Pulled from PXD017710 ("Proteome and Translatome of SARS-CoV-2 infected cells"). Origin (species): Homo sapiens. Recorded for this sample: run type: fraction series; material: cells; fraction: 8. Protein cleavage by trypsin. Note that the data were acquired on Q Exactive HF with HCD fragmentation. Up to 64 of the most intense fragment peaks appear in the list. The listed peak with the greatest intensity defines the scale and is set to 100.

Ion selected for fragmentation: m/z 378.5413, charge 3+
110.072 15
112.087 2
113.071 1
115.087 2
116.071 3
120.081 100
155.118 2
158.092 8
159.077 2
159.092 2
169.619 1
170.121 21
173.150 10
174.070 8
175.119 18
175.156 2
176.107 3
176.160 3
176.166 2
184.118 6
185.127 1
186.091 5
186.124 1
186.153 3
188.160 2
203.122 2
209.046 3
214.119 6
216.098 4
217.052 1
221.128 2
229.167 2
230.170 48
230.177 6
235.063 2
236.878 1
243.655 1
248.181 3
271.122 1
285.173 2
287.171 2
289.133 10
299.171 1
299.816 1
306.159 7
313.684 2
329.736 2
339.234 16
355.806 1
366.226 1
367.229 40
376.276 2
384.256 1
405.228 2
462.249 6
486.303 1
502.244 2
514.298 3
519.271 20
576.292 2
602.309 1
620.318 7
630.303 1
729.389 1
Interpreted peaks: 175.12 is y1 +R | 306.16 is y2 +M | 405.23 is y3 +V | 462.25 is y4 +G | 519.27 is y5 +G | 620.32 is y6 +T | 367.23 is b1 +(tmt)-H | 184.12 is b1^2 | 514.30 is b2 +F | 729.39 is b5 +TGG | 158.09 is y1-NH3 | 289.13 is y2-NH3 | 502.24 is y5-NH3 | 602.31 is y6-H2O | 299.17 is b3-H2O^2 | 339.23 is a1 | 486.30 is a2 | 159.08 is internal TG | 214.12 is internal GGV | 216.10 is internal TGG | 110.07 is Imm-H | 112.09 is Imm-R-NH3 | 120.08 is Imm-F | 230.17 is cleaved tag
Interpretation: (tmt)-HFTGGVMR
Match probability: 99%
Runners-up: none in contention
Molecular formula: C47[13C]4H81N14[15N]O12S
Monoisotopic mass: 1132.6014 Da
Share of listed intensity explained: 74%
Bond coverage: 7 of 7
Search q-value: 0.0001